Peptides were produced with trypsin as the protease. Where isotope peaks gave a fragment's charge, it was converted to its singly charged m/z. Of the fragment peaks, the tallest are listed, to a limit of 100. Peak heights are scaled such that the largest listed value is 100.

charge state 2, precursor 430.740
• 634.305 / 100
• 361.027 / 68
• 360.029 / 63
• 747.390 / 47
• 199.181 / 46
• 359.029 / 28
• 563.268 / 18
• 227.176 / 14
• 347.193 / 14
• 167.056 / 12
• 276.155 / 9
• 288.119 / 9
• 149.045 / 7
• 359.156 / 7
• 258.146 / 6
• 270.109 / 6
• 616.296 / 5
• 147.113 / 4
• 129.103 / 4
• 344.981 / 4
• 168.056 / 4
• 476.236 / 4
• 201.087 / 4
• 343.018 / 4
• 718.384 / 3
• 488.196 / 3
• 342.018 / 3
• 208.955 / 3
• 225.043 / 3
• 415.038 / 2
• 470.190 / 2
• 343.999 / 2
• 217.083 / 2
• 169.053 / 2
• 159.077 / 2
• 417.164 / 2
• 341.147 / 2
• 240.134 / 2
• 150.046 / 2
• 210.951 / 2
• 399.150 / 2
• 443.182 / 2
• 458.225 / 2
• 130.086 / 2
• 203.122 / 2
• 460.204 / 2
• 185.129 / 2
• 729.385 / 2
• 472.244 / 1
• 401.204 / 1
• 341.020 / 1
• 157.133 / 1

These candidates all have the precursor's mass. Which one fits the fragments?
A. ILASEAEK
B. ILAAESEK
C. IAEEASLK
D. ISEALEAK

A, namely ILASEAEK. Matched b and y ions by option: 8 for A, 6 for B, 3 for C and 4 for D.

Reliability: 99%
Fragment annotation: 129.103 is y1-H2O, 130.086 is y1-NH3, 147.113 is y1, 157.133 is internal LA-CO, 159.077 is internal AS, 185.129 is internal LA, 199.181 is a2, 201.087 is internal EA, 217.083 is internal SE, 227.176 is b2, 258.146 is y2-H2O, 270.109 is internal ASE-H2O, 276.155 is y2, 288.119 is internal ASE, 347.193 is y3, 359.156 is internal ASEA, 401.204 is internal LASE, 417.164 is internal SEAE, 458.225 is y4-H2O, 476.236 is y4, 563.268 is y5, 616.296 is y6-H2O, 634.305 is y6, 729.385 is y7-H2O, 747.390 is y7